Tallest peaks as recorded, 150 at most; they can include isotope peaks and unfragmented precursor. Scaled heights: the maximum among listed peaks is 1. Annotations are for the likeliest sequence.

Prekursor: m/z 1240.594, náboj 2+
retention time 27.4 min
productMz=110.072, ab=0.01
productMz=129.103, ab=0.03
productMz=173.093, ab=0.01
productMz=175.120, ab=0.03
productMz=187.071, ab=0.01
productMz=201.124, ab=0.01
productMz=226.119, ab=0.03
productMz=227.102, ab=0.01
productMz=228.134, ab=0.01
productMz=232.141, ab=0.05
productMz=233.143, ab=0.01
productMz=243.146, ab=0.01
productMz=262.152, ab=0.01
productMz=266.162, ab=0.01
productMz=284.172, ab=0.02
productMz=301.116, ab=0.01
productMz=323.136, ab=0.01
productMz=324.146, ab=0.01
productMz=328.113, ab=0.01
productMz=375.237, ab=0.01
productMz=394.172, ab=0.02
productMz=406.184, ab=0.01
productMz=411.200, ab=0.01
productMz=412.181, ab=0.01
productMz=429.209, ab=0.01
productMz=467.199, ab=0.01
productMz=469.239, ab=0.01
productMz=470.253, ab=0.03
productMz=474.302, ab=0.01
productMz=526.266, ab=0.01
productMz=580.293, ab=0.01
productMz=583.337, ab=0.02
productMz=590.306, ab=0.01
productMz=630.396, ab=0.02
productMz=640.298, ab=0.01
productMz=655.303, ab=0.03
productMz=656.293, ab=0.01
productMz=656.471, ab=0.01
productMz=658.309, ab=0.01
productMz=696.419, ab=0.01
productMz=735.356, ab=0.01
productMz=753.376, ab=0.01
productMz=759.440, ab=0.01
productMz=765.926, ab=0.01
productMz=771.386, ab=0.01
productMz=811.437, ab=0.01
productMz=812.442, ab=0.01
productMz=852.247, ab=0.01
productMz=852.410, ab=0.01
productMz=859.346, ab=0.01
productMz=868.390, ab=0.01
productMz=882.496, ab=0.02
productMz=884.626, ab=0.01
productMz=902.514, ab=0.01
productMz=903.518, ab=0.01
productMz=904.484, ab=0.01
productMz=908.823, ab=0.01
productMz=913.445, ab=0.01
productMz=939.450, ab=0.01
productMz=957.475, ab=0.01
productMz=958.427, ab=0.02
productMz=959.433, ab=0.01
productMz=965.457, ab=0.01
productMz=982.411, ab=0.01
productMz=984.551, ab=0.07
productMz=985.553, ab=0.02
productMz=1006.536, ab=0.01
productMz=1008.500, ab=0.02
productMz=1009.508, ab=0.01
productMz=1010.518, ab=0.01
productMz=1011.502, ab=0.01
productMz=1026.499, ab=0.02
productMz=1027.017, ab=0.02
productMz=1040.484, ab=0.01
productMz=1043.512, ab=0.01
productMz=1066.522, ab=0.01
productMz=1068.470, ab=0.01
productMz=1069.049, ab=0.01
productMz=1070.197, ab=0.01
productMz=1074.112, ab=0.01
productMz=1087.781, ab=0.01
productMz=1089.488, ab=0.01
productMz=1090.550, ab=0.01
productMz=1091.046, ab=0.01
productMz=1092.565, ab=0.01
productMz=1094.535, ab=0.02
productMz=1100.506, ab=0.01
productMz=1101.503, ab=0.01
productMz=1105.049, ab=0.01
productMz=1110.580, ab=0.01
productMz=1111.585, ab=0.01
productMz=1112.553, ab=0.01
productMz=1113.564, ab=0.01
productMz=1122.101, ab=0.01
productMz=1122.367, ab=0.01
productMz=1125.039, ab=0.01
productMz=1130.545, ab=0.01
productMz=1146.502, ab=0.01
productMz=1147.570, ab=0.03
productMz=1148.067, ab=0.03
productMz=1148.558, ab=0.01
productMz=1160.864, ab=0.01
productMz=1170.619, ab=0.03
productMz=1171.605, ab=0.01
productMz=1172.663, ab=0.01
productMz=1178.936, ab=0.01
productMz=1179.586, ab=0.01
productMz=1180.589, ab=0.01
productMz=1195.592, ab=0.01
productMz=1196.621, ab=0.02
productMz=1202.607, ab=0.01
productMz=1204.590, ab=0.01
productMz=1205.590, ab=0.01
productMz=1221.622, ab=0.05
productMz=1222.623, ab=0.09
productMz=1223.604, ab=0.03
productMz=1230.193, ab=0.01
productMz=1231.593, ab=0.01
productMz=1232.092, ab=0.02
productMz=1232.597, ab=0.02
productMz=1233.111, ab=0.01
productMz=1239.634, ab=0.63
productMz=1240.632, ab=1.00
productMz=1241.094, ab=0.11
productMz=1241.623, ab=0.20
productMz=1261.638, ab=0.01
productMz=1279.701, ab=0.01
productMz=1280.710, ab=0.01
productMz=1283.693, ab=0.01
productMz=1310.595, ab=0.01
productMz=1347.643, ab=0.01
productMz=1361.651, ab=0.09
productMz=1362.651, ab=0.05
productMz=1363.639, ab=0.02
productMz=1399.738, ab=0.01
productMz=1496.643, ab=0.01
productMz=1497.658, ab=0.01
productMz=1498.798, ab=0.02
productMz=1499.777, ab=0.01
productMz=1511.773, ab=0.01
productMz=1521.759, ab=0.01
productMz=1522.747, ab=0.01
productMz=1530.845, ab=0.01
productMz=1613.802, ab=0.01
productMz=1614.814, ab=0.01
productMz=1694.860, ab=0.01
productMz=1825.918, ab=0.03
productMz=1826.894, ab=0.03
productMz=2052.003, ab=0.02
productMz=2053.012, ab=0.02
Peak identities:
- 984.551: y9
- 1147.570: y21++
- 1148.067: y21++ M+1
- 1170.619: y11
- 1825.918: y17
- 655.303: b6
- 175.120: y1
- 985.553: y9 M+1
- 1498.798: y14
- 2053.012: y19 M+1
- 2052.003: y19
- 1026.499: y19++
- 1232.597: p-NH3++ M+1
- 1232.092: p-NH3++
- 630.396: y6
- 913.445: y17++
- 1090.550: y20++
- 1613.802: y15
- 262.152: y2
- 1283.693: y12
- 982.411: b9
- 301.116: b3
- 375.237: y3
- 474.302: y4
- 1496.643: b14
- 1091.046: y20++ M+1
- 1310.595: b12
- 412.181: b4-NH3
- 1231.593: p-H2O++
- 187.071: b2
- 1614.814: y15 M+1
- 429.209: b4
- 411.200: b4-H2O
- 1497.658: b14 M+1
- 759.440: y7
- 656.293: internal-PDDSQL
- 469.239: internal-NKPE
- 328.113: internal-PDD
- 526.266: b5
Candidate sequences:
  ADNKPEPDDSQLGEPQEGVVISR: 0.90
Modifications: none; Formula: C103H166N30O41; Theoretical neutral mass: 2479.1827 Da; Backbone bonds with an ion: 16 of 22; Observed mass: 2479.173 Da; Residues the ladder does not order: A1-D2, P7-D8, S10-Q11, G13-E14, P15-Q16, G18-V19

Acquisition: Digestion: trypsin. What were the spectra measured on? Q Exactive.